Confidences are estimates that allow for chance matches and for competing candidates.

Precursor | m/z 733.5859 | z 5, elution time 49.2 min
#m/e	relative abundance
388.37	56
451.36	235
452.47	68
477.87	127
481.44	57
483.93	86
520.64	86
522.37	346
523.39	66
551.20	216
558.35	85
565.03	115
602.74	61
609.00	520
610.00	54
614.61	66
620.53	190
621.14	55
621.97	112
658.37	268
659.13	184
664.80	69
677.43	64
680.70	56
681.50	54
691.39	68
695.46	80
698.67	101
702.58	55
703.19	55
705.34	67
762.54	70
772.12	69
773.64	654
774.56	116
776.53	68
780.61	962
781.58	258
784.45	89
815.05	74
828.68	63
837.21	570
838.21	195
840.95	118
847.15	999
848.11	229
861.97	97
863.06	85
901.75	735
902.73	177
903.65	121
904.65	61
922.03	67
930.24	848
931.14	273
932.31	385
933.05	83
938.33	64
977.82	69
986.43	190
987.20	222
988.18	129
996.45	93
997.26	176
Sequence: [iTRAQ8plex]-TVLSANADHM[Oxidation]AQIEGLM[Oxidation]DDVDFK[iTRAQ8plex]AK[iTRAQ8plex] (confidence 99%)
Mods: an iTRAQ 8-plex tag on the N-terminus, oxidation on M10, oxidation on M17, an iTRAQ 8-plex tag on K23 and an iTRAQ 8-plex tag on K25 | Chemical formula: C137[13C]21H259N40[15N]3O51S2 | Precursor mass error: -3.3 ppm | Backbone bonds with an ion: 11 of 24 | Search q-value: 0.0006 | Protein: Hypoxia up-regulated protein 1 (Hyou1, Q63617) | Protein positions: 318-342 | Neutral mass: 3662.893 Da | Stretches of unproven order: T1-S4, N6-Q12, D18-V20, D21-K23
Fragment assignments:
* 847.15 = y9^2+
* 780.61 = b12^2+
* 930.24 = b15^2+
* 901.75 = b14^2+
* 773.64 = y8^2+
* 837.21 = b13^2+
* 609.00 = y5^2+
* 932.31 = y11^2+
* 522.37 = y2
* 451.36 = y1
* 986.43 = b16^2+
* 996.45 = y12^2+
* 776.53 = b5
* 452.47 = y1 13C
* 705.34 = b4
* 523.39 = y2 13C

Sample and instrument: The biological material was derived from Rattus rattus. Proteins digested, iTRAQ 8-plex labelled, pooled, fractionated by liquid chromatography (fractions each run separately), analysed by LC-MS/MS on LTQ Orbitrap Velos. The sample: material: INS-1E insulinoma cells; strain: INS-1E. The proteins underwent trypsin digestion. Peptides were fragmented with CID and the spectra were recorded on LTQ Orbitrap Velos. Fragment tolerance: 0.5 m/z.